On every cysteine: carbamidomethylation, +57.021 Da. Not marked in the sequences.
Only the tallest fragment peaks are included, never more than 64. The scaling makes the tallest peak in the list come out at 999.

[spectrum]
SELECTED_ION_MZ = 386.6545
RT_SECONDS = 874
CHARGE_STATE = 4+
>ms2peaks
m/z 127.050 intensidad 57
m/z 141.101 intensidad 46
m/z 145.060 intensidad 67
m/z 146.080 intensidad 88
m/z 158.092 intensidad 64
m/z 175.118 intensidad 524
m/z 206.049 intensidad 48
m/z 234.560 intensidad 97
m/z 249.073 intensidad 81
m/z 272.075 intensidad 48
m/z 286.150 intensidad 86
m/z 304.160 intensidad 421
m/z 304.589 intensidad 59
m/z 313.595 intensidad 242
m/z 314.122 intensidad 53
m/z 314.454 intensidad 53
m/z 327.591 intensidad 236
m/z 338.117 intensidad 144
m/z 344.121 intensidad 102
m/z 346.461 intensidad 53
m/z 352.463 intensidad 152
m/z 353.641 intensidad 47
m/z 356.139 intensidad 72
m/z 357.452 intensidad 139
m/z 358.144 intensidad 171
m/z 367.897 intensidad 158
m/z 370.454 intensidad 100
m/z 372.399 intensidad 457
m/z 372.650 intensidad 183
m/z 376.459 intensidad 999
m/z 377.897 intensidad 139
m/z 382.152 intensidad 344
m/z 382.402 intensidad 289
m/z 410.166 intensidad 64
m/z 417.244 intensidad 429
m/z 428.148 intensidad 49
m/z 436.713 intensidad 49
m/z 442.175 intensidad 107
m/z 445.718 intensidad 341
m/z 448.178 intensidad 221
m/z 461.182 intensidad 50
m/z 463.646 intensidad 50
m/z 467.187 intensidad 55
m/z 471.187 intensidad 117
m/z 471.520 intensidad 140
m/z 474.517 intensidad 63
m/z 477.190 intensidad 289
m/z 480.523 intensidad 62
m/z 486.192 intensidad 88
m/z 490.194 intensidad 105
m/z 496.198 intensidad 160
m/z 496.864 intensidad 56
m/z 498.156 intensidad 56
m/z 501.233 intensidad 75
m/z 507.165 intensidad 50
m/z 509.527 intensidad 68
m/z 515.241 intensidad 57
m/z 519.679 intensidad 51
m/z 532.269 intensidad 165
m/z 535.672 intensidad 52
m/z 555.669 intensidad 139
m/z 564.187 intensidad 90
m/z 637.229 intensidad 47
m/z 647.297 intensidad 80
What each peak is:
- 175.118: y1 +R
- 304.160: y2 +E
- 417.244: y3 +I
- 532.269: y4 +D
- 647.297: y5 +D
- 445.718: y7(2+) +SR
- 410.166: y11(3+)
- 448.178: y13(3+) +GG
- 477.190: y14(3+) +S
- 358.144: y14(4+)
- 496.198: y15(3+) +G
- 372.399: y15(4+)
- 564.187: b13(2+)
- 158.092: y1-NH3
- 286.150: y2-H2O
- 515.241: y4-NH3
- 436.713: y7-H2O(2+)
- 498.156: b12-NH3(2+)
- 555.669: b13-NH3(2+)
- 382.152: precursor-H2O(4+)
- 382.402: precursor-NH3(4+)
- 127.050: internal-GS-H2O
- 145.060: internal-GS
- 372.650: y15(4+) M+1
Candidates, best first:
1) GGSGGGGGESRDDIER plus a calcium ion in place of two protons (+37.947 Da), site not determined (prob. 90%)
Organism: Nitrososphaera viennensis; Observed mass: 1542.589 Da

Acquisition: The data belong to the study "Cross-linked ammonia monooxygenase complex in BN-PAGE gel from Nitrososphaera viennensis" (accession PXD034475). The sample was prepared from Nitrososphaera viennensis EN76. Sample details: strain: EN76; material: membrane protein complex (ammonia monooxygenase band); treatment: DSSO cross-linking; medium: freshwater medium with ammonium chloride and pyruvate, continuous culture; extract: DDM membrane extract, BN-PAGE band 7. Digest: trypsin. Which instrument and fragmentation? Q Exactive HF and HCD.